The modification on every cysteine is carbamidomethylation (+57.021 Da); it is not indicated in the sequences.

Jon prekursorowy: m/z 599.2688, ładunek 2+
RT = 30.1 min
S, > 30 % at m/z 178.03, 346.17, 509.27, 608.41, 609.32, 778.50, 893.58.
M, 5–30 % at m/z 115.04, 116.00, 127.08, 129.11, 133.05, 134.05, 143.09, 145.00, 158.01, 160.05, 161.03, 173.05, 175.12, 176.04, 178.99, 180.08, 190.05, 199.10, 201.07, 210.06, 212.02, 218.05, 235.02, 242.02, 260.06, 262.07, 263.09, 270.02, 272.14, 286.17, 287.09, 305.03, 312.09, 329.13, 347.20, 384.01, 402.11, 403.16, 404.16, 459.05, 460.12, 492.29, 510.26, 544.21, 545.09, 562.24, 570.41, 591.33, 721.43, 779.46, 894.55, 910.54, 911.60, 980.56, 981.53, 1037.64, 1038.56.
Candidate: CGSDGIVYGNR
Certainty: 0.99
Mods: only the fixed ones; Monoisotopic mass: 1196.5244 Da; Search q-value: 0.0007; Measured neutral mass: 1196.523 Da; Residues whose order the peaks leave open: G9-N10
Peak labels: 608.41 [y5]; 778.50 [y7]; 509.27 [y4]; 893.58 [y8]; 609.32 [y5 iso1]; 346.17 [y3]; 133.05 [a1]; 175.12 [y1]; 779.46 [y7 iso1]; 218.05 [b2]; 980.56 [y9]; 190.05 [a2]; 1037.64 [y10]; 721.43 [y6]; 402.11 [b4-H2O]; 981.53 [y9 iso1]; 305.03 [b3]; 894.55 [y8 iso1]; 510.26 [y4 iso1]; 272.14 [y2-NH3]; 492.29 [y4-NH3]; 562.24 [a6]; 329.13 [y3-NH3]; 591.33 [y5-NH3]; 1038.56 [y10 iso1]; 459.05 [b5-H2O]; 201.07 [b2-NH3]

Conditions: Digest: trypsin. Fragmented by HCD. Fragment masses are of low resolution, good to about 0.5 m/z.